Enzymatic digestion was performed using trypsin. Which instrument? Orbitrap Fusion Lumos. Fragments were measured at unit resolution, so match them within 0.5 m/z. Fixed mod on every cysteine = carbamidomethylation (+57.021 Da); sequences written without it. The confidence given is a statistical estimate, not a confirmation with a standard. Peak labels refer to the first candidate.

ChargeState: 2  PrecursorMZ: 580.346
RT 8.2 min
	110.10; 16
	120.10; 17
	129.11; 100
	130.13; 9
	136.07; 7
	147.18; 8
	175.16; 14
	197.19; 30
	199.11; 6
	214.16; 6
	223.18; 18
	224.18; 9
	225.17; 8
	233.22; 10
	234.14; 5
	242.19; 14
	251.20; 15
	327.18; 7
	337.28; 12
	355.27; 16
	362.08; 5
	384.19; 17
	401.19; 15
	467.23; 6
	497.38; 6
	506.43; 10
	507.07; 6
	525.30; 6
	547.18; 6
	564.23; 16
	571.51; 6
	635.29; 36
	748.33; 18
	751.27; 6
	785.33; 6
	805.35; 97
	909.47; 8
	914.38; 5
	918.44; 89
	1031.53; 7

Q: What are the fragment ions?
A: 175.16 = y1 +R, 401.19 = y3 +PE, 564.23 = y4 +Y, 635.29 = y5 +A, 748.33 = y6 +L, 805.35 = y7 +G, 918.44 = y8 +L, 1031.53 = y9 +L, 242.19 = b2 +KL, 355.27 = b3 +L, 525.30 = b5 +GL, 547.18 = y4-NH3, 337.28 = b3-H2O, 214.16 = a2, 327.18 = a3, 497.38 = a5, 384.19 = y3-NH3 or a4, 571.51 = precursor-H2O++, 136.07 = imm(Y)

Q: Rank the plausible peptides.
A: KLLGLAYPER
Probability: 99%

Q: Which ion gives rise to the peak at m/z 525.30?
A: The peak at m/z 525.30 belongs to b5, i.e. the first 5 residues (KLLGL), charge 1+.

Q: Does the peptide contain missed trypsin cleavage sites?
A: Number missed: 1, directly after K1.